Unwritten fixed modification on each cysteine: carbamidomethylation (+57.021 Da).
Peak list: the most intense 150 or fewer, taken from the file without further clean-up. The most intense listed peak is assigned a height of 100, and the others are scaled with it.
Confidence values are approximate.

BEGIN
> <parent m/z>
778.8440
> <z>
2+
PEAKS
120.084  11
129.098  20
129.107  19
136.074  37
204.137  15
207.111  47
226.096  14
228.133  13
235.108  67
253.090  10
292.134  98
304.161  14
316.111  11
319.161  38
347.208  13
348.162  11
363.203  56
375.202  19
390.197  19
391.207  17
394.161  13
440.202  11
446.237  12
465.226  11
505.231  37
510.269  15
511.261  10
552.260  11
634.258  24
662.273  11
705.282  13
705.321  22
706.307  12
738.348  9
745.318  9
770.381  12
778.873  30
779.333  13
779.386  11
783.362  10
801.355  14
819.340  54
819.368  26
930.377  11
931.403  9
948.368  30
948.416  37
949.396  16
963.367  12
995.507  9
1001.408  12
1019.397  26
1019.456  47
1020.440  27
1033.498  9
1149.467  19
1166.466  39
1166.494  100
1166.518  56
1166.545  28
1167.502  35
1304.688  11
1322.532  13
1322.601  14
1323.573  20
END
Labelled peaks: 1166.494 [y11+]; 292.134 [b3+]; 235.108 [b2+]; 819.340 [y8+]; 207.111 [a2+]; 319.161 [y3+]; 136.074 [immonium Y]; 505.231 [y5+]; 1167.502 [y11+ isotope]; 634.258 [y6+]; 375.202 [int AGVF]; 390.197 [y4+]; 1149.467 [b11-H2O+]; 204.137 [y2+]; 1322.601 [y13+]; 228.133 [int AGV]; 1001.408 [y10-H2O+]; 930.377 [y9-H2O+]; 316.111 [int AED]; 738.348 [b7+]
Match: YAGVFAENAEDADGK
Conf.: high
Mods: none; Elemental formula: C67H97N17O26; Monoisotopic mass: 1555.6791 Da; Share of listed intensity explained: 45%; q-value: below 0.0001; Protein: C1GALT1-specific chaperone 1 (C1GALT1C1, Q96EU7); Observed mass: 1555.673 Da

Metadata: Species sampled: Homo sapiens. Experimental condition: material: induced pluripotent stem cells; strain: 32R1-P32. Digestion was done with trypsin. The measurements were made on TripleTOF 5600.